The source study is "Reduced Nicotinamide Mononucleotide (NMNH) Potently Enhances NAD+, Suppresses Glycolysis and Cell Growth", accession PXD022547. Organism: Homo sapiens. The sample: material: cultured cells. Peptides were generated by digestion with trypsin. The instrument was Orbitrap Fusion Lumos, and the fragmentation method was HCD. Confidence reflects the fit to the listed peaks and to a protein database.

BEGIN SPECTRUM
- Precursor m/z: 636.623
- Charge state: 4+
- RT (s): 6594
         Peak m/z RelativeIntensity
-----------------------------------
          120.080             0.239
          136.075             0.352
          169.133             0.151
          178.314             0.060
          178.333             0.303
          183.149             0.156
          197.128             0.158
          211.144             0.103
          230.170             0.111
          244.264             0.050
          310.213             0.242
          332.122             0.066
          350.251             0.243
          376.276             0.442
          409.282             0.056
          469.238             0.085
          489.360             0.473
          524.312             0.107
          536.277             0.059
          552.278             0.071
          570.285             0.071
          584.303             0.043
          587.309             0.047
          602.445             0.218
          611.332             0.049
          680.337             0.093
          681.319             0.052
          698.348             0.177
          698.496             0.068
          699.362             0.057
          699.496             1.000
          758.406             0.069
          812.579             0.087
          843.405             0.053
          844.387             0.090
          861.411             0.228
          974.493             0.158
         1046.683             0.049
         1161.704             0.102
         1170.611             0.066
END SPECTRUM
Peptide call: NPSGLTQYIPVLVDSFLPLLK[TMT6plex]
Chance of being right: 99%
Alternatives: -
PTMs: a TMT 6/10/11-plex tag on K21; Elemental formula: C118[13C]4H196N25[15N]O32; Calculated mass: 2542.4614 Da; Share of listed intensity explained: 85%; Backbone bonds with an ion: 13 of 20; Measured neutral mass: 2542.463 Da; Residues whose order the peaks leave open: N1-L5, P10-V11, L12-V13, S15-F16
Fragment matches: immonium F (120.08), immonium Y (136.08), internal PV-CO (169.13), internal IP-CO (183.15), internal PV (197.13), internal IP (211.14), tag ion (230.17), internal IPV (310.21), y4++ (350.25), y1+ (376.28), internal PVLV (409.28), b5+ (469.24), y2+ (489.36), b6-H2O+ (552.28), b6+ (570.29), internal PSGLTQ (584.30), y3+ (602.45), b7-H2O+ (680.34), b7-NH3+ (681.32), b7+ (698.35), y4+ (699.50), y5+ (812.58), b8-H2O+ (843.41), b8-NH3+ (844.39), b8+ (861.41), b9+ (974.49), y7+ (1046.68), y8+ (1161.70), b11+ (1170.61)